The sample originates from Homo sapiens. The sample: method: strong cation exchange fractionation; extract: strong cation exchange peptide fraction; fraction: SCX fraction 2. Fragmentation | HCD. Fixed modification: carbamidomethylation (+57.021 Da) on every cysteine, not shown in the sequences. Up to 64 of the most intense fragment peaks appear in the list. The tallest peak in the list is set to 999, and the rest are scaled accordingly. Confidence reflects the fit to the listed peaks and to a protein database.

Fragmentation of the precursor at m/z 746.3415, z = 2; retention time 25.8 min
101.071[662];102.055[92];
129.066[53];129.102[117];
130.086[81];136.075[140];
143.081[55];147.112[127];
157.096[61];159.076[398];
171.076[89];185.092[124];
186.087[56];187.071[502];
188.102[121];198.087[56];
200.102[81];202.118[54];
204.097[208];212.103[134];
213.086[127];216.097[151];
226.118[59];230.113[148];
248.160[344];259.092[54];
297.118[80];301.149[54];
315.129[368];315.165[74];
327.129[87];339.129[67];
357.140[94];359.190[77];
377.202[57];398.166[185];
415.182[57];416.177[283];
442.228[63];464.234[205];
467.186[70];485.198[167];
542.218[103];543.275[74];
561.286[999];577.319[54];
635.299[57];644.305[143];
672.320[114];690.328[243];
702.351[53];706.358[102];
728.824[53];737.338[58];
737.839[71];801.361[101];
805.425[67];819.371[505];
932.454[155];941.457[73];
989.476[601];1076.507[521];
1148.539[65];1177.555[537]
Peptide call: N(+0.98)AQTSGIEEPSETK, 0.98
Elemental formula: C60H98N16O28
Precursor mass error: -3.5 ppm
Taxon: Homo sapiens
Measured neutral mass: 1490.668 Da
Fragment ions:
147.112: y1
248.160: y2
377.202: y3
464.234: y4
561.286: y5
690.328: y6
819.371: y7
932.454: y8
989.476: y9
1076.507: y10
1177.555: y11
187.071: b2
315.129: b3
416.177: b4
129.102: y1-H2O
130.086: y1-NH3
359.190: y3-H2O
543.275: y5-H2O
672.320: y6-H2O
801.361: y7-H2O
644.305: y12-H2O++
297.118: b3-H2O
398.166: b4-H2O
485.198: b5-H2O
542.218: b6-H2O
159.076: a2
737.338: prec-H2O++
157.096: internal PS-CO
185.092: internal PS
200.102: internal AQ
202.118: internal QT-CO
212.103: internal QT-H2O
230.113: internal QT
259.092: internal EE
301.149: internal AQT
415.182: internal PSET
101.071: Imm-Q
102.055: Imm-E
737.839: prec-H2O++ M+1